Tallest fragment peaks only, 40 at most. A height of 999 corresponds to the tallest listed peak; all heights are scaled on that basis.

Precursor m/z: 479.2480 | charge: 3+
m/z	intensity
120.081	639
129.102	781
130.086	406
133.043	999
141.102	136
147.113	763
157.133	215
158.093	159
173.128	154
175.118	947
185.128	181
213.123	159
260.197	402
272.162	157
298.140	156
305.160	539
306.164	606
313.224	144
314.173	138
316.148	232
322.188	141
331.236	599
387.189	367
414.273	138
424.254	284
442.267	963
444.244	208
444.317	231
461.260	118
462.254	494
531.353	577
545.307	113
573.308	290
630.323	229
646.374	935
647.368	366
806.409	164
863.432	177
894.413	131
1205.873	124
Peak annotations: imm(C(cam)) at 133.043, b4 at 442.267, y6 at 646.374, y1-H2O at 129.102, y1 at 147.113, y3 at 331.236, y5 at 531.353, y1-NH3 at 130.086, y2 at 260.197, internal DSIA at 387.189, b5 at 573.308, b4-H2O at 424.254, internal DSI at 316.148, y4 at 444.317, b6 at 630.323, internal LA-CO at 157.133, internal LA at 185.128, y8 at 863.432, y7 at 806.409, b4-NH3^2 at 213.123, internal SIA at 272.162, internal DSI-H2O at 298.140, b3 at 313.224, internal LAE at 314.173, a4 at 414.273
Sequence: KLAEMGC(+57.02)DSIAIK (confidence 99%)
Error: +0.8 ppm; Intensity explained: 67%; Organism: Legionella pneumophila; Measured neutral mass: 1434.722 Da; Stretches of unproven order: K1-A3

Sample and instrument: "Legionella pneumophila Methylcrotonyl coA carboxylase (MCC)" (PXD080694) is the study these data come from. Species in the dataset: Legionella pneumophila subsp. pneumophila and Legionella pneumophila subsp. pneumophila str. Philadelphia 1. Endogenous methylcrotonyl-CoA carboxylase from Legionella pneumophila was purified by affinity chromatography and resolved by SDS-PAGE. Excised gel bands were analysed by mass spectrometry to confirm the protein components identified in the cryo-EM structure. Proteins were digested with trypsin. Acquisition instrument: Orbitrap Exploris 240.